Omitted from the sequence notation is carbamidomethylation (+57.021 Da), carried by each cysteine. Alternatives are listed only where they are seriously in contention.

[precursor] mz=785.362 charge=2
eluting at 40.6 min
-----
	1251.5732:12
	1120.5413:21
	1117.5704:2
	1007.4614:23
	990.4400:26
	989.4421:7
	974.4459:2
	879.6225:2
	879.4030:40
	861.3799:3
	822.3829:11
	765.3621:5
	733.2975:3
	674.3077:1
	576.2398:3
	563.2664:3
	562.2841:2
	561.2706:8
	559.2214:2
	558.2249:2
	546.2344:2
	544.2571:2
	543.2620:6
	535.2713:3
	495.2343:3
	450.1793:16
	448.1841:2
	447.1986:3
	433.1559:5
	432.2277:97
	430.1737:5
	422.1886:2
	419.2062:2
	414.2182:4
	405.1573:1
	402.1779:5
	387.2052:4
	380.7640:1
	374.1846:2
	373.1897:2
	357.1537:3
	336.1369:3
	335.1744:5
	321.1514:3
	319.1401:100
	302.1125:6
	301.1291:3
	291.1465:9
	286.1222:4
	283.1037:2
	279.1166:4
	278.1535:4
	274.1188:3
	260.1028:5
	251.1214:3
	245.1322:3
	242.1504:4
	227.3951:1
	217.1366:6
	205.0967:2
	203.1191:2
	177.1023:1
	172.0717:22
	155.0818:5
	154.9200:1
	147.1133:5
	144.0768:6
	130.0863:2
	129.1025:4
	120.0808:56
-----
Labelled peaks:
147.1133,y1
278.1535,y2
335.1744,y3
432.2277,y4
561.2706,y5
765.3621,y7
822.3829,y8
879.4030,y9
1007.4614,y10
1120.5413,y11
172.0717,b2
319.1401,b3
450.1793,b4
563.2664,b5
129.1025,y1-H2O
130.0863,y1-NH3
414.2182,y4-H2O
543.2620,y5-H2O
989.4421,y10-H2O
990.4400,y10-NH3
495.2343,y10-H2O^2
301.1291,b3-H2O
302.1125,b3-NH3
433.1559,b4-NH3
546.2344,b5-NH3
144.0768,a2
291.1465,a3
422.1886,a4
535.2713,a5
155.0818,internal PG
177.1023,internal GF-CO
205.0967,internal GF
217.1366,internal MI-CO
242.1504,internal IQ
245.1322,internal MI
251.1214,internal FM-CO
279.1166,internal FM
286.1222,internal PGM
336.1369,internal GFM
373.1897,internal MIQ
120.0808,imm F
Sequence: NGFMIQGGGFEPGMK - 0.99
PTMs: none | Monoisotopic mass: 1568.7116 Da | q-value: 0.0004 | Protein match: Peptidyl-prolyl cis-trans isomerase B (ppiB, P23869) | Neutral mass: 1568.709 Da | Order not shown by the fragments: N1-G2, G9-F10

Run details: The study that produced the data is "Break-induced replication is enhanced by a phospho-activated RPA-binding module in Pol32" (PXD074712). The study's record names Escherichia coli and Saccharomyces cerevisiae. Sample conditions: material: recombinant Trx-Pol32 RBM (aa 248-264) fusion protein expressed in E. coli; treatment: in vitro kinase reaction with TAP-tagged Rim11. Proteins were subjected to digestion with trypsin. The mass spectrometer used was Orbitrap Exploris 480, with HCD as the fragmentation method.